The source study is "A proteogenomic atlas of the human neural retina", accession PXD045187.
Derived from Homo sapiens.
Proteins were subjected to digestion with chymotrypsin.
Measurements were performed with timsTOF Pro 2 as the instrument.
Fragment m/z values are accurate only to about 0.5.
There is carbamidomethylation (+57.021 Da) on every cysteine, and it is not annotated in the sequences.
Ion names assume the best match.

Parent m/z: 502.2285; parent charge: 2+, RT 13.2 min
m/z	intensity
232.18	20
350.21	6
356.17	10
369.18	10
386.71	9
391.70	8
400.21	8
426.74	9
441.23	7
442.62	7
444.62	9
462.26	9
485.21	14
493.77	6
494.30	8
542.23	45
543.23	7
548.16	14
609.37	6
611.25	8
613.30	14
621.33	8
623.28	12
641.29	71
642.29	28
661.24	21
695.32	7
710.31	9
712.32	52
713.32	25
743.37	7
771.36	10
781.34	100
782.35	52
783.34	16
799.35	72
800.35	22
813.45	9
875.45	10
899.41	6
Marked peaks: 462.26 y(5), 356.17 b(3) +SHM, 485.21 b(4) +E, 542.23 b(5) +G, 641.29 b(6) +V, 712.32 b(7) +A, 799.35 b(8) +S, 400.21 b(8)++, 623.28 b(6)-H2O, 695.32 b(7)-NH3, 781.34 b(8)-H2O, 613.30 a(6), 771.36 a(8), 543.23 b(5) iso1, 642.29 b(6) iso1, 713.32 b(7) iso1, 782.35 b(8)-H2O iso1, 800.35 b(8) iso1
Candidate sequences:
1. SHMEGVASVS (confident, 99%)
Modifications: none; Calculated mass: 1002.4440 Da; Precursor error: -1.6 ppm; Cleavages seen: 6 of 9; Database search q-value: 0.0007; Taxon: Homo sapiens; Measured neutral mass: 1002.442 Da; Specificity: one end was not made by the enzyme; Order not fixed by the main ion series: S1-M3, V9-S10